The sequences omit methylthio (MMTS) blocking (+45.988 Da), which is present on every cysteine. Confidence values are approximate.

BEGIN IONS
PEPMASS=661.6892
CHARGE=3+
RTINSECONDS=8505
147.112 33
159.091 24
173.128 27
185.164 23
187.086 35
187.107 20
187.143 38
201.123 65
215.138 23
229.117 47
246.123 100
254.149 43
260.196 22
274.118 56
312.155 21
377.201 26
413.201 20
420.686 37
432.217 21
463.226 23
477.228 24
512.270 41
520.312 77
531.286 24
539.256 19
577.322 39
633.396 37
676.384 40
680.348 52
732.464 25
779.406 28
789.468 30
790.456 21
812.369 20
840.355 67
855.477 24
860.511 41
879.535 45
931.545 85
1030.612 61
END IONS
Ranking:
1. SWDGKEHIVAALVSLTEK (confidence 0.99)
PTMs: none
Monoisotopic mass: 1982.0473 Da
Precursor mass error: -0.8 ppm
Cleavages seen: 10 of 17
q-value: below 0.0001
Protein: Proteasome component ECM29 (ECM29, P38737)
Organism: Saccharomyces cerevisiae
Observed mass: 1982.046 Da
Order not fixed by the main ion series: S1-W2, D3-H7, S14-L15, T16-E17
Assignments:
y1+: 147.112
immonium W: 159.091
internal SL-CO: 173.128
internal VS: 187.107
internal LT-CO: 187.143
internal SL: 201.123
internal LT: 215.138
a2+: 246.123
b2+: 274.118
y3+: 377.201
b7++: 420.686
b8++: 477.228
y5+: 577.322
y6+: 676.384
y7+: 789.468
a7+: 812.369
b7+: 840.355
y16++: 855.477
y8+: 860.511
y9+: 931.545
y10+: 1030.612
Likely co-fragmented peptide: LDSQFVLPYLK/2 at m/z 661.87, with b2+ 229.117, y2+ 260.196, y4+ 520.312, y5+ 633.396, y6+ 732.464, y7+ 879.535

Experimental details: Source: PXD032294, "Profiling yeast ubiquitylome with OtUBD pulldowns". Sampled organism(s): Saccharomyces cerevisiae. The sample: material: whole cell lysate, affinity pulldown eluate; medium: YPD; time: mid-exponential phase. Peptides were generated by digestion with trypsin. Recorded on Q Exactive.